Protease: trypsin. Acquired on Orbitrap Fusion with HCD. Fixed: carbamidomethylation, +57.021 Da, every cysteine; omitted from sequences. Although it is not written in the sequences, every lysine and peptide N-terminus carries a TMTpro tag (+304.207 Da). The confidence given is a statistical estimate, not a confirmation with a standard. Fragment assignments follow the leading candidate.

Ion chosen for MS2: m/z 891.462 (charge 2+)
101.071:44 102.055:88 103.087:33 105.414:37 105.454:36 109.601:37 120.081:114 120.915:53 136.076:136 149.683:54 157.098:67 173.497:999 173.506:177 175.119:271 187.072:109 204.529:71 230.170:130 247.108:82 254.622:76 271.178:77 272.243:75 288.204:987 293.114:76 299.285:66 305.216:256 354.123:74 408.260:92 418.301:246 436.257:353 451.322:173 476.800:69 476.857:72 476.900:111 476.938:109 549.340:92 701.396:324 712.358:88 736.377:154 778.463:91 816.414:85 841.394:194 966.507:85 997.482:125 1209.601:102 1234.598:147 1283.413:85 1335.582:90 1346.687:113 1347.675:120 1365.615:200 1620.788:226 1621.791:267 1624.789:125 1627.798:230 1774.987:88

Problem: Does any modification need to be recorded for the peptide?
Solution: No.

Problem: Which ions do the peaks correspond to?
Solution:
  175.119 y1
  288.204 y2
  701.396 y6
  816.414 y7
  1346.687 y12
  436.257 b1
  549.340 b2
  966.507 b6
  1209.601 b8
  271.178 y2-NH3
  408.260 a1
  101.071 imm(Q)
  305.216 cleaved tag

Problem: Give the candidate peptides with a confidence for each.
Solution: {"MLGQMTDQVADLR": "confident, 99%"}

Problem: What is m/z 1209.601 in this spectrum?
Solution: The ion b8 gives the peak at m/z 1209.601; it corresponds to the first 8 residues (MLGQMTDQ), charge 1+.

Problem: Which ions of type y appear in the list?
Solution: y1, y2, y6, y7 and y12.